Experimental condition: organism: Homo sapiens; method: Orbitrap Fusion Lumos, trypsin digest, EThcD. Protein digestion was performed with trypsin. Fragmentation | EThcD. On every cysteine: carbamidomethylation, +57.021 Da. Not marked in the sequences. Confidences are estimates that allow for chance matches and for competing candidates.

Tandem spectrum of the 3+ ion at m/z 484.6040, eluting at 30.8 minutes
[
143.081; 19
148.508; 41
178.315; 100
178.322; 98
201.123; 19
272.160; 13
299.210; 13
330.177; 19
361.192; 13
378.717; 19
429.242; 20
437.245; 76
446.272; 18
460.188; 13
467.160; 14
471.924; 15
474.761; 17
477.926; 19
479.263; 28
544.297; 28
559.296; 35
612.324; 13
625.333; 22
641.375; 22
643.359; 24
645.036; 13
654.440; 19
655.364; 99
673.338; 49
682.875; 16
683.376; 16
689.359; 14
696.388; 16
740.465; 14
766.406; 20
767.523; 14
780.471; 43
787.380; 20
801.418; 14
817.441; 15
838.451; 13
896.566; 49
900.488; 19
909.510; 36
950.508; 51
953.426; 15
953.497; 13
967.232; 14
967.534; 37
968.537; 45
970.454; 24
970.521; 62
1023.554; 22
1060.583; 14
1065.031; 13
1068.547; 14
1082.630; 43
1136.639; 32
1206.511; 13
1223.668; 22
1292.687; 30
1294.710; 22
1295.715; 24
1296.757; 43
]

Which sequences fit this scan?
AAPKAPINENISAR - secure, 99%

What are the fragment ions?
446.272  y4+
689.359  y6+
655.364  y12++
437.245  y12+++
544.297  z5+
673.338  z6+
787.380  z7+
1068.547  z10+
682.875  z13++
143.081  b2+
780.471  c8+
909.510  c9+
1023.554  c10+
1136.639  c11+
1223.668  c12+
1294.710  c13+
429.242  y4-NH3+
1292.687  y12-NH3+
272.160  int ISA
683.376  z13++ 13C
1295.715  c13+ 13C